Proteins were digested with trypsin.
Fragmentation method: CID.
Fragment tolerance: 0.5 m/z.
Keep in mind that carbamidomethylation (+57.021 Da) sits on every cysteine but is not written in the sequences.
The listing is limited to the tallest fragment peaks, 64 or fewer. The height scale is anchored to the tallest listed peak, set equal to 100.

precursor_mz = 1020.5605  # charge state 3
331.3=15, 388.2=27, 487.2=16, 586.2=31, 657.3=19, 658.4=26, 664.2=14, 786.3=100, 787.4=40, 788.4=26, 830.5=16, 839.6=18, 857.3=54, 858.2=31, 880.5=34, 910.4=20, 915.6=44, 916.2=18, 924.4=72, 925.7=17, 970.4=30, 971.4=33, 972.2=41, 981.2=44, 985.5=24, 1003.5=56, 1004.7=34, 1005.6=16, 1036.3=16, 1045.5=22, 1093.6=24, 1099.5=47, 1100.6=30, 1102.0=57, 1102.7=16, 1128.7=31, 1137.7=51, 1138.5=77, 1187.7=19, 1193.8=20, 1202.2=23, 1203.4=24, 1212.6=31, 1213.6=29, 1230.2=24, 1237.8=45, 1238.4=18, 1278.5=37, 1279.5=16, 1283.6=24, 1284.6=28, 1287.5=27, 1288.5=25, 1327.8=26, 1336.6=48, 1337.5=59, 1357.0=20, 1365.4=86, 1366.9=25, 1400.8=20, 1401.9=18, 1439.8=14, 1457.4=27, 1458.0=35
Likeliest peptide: VTVTPHLGASTVEAQEGVAIEIAEAVVGALK
Estimated probability: 99%
Molecular formula: C135H227N35O45
Calculated monoisotopic mass: 3058.6550 Da
Matched intensity: 54%
Backbone bonds with an ion: 15 of 30
Order not fixed by the main ion series: V1-E16
What each peak is:
331.3=15 = ?, 388.2=27 = y4+, 487.2=16 = y5+, 586.2=31 = y6+, 657.3=19 = y7+, 658.4=26 = ?, 664.2=14 = ?, 786.3=100 = y8+, 787.4=40 = y8+ 13C, 788.4=26 = ?, 830.5=16 = b17-H2O++, 839.6=18 = b17++, 857.3=54 = y9+, 858.2=31 = y9+ 13C, 880.5=34 = ?, 910.4=20 = ?, 915.6=44 = ?, 916.2=18 = ?, 924.4=72 = b19++, 925.7=17 = ?, 970.4=30 = y10+, 971.4=33 = ?, 972.2=41 = ?, 981.2=44 = b20++, 985.5=24 = ?, 1003.5=56 = ?, 1004.7=34 = ?, 1005.6=16 = ?, 1036.3=16 = ?, 1045.5=22 = b21++, 1093.6=24 = ?, 1099.5=47 = y11+, 1100.6=30 = y11+ 13C, 1102.0=57 = b22++, 1102.7=16 = ?, 1128.7=31 = ?, 1137.7=51 = b23++, 1138.5=77 = ?, 1187.7=19 = ?, 1193.8=20 = ?, 1202.2=23 = b24++, 1203.4=24 = ?, 1212.6=31 = y12+, 1213.6=29 = y12+ 13C, 1230.2=24 = ?, 1237.8=45 = b25++, 1238.4=18 = ?, 1278.5=37 = ?, 1279.5=16 = ?, 1283.6=24 = y13+, 1284.6=28 = ?, 1287.5=27 = b26++, 1288.5=25 = ?, 1327.8=26 = b27-H2O++, 1336.6=48 = b27++, 1337.5=59 = ?, 1357.0=20 = ?, 1365.4=86 = b28++, 1366.9=25 = ?, 1400.8=20 = b29++, 1401.9=18 = ?, 1439.8=14 = y15+, 1457.4=27 = b30++, 1458.0=35 = ?